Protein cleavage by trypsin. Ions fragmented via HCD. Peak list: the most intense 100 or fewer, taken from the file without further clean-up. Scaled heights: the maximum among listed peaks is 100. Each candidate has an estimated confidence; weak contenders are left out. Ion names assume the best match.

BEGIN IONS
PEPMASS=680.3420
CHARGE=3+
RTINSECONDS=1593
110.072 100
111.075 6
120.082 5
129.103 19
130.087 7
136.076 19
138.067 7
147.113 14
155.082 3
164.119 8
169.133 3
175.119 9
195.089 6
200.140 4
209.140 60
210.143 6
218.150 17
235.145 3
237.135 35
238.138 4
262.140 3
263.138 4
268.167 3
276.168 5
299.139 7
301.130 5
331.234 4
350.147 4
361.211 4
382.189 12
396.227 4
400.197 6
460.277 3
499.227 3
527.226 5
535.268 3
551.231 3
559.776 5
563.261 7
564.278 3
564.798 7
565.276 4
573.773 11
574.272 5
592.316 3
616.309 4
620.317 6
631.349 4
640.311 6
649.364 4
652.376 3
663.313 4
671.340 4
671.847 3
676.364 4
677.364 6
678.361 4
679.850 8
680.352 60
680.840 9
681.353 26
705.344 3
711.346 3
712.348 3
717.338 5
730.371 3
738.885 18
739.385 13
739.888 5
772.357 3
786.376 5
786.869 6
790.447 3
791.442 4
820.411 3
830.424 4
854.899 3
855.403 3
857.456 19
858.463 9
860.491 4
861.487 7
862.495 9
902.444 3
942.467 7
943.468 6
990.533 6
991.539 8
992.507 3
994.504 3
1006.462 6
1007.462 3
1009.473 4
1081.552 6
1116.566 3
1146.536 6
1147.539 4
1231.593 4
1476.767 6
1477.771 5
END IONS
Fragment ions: [(147.113, "y1"), (218.150, "y2"), (331.234, "y3"), (631.349, "y5"), (857.456, "y7"), (994.504, "y8"), (1081.552, "y9"), (1476.767, "y13"), (738.885, "y13^2+"), (820.411, "y14^2+"), (237.135, "b2"), (400.197, "b3"), (563.261, "b4"), (717.338, "b6"), (830.424, "b7"), (640.311, "b11^2+"), (786.376, "b13^2+"), (854.899, "b14^2+"), (129.103, "y1-H2O"), (130.087, "y1-NH3"), (200.140, "y2-H2O"), (730.371, "y13-NH3^2+"), (942.467, "y16-H2O^2+"), (382.189, "b3-H2O"), (902.444, "b15-H2O^2+"), (209.140, "a2"), (535.268, "a4"), (155.082, "int. PG"), (235.145, "int. VY-CO"), (263.138, "int. VY"), (268.167, "int. PGL"), (301.130, "int. YH"), (396.227, "int. PGLQ"), (527.226, "int. HPEY"), (620.317, "int. PGLQSH"), (711.346, "int. PEYHIA"), (110.072, "imm H"), (136.076, "imm Y"), (111.075, "imm H isotope"), (210.143, "a2 isotope"), (238.138, "b2 isotope"), (739.385, "y13^2+ isotope"), (739.888, "y13^2+ 2nd isotope"), (855.403, "b14^2+ isotope"), (858.463, "y7 isotope"), (1477.771, "y13 isotope")]
Peptide matches:
1. HVYYPGLQSHPEYHIAK, probability 0.99
Molecular formula: C96H135N25O25
Calculated mass: 2038.0061 Da
Mass error: -0.9 ppm
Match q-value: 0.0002